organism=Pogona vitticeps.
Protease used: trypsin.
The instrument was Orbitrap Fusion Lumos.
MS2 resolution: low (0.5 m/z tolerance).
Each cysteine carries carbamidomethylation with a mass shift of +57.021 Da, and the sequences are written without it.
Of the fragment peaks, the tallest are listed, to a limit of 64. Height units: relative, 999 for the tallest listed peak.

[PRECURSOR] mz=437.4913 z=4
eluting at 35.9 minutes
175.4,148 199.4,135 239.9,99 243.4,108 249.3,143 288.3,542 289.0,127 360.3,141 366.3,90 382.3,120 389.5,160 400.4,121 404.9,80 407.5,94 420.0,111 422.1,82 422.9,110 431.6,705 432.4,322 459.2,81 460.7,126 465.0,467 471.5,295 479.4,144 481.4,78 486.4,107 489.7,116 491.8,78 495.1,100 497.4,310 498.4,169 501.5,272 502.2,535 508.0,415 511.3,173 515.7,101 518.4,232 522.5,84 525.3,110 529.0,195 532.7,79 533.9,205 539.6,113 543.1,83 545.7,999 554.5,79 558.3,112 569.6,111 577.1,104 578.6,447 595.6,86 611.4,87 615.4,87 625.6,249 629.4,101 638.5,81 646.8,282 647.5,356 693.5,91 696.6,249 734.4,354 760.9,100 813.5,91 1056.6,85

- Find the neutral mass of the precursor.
  1745.936 Da, i.e. (m/z − 1.00728) × 4.

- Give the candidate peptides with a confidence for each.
  ILEVHVDKGMKHGQR 99%

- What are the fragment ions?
  y14³⁺ 545.7 | y12³⁺ 465.0 | y10²⁺ 578.6 | y13³⁺ 508.0 | y4 497.4 | y8²⁺ 471.5 | y5 625.6 | y12²⁺ 696.6 | y9²⁺ 529.0 | y1 175.4 | y4-H2O 479.4 | y3 360.3 | a2 199.4 | b14³⁺ 525.3 | y7²⁺ 407.5 | y7 813.5 | y9 1056.6

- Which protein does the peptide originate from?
  DnaJ homolog subfamily A member 2 (DNAJA2, A0ABM5EV24), residues 216 to 230.

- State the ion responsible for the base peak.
  Identity of m/z 545.7: y14³⁺ - the last 14 residues (LEVHVDKGMKHGQR), charge 3+.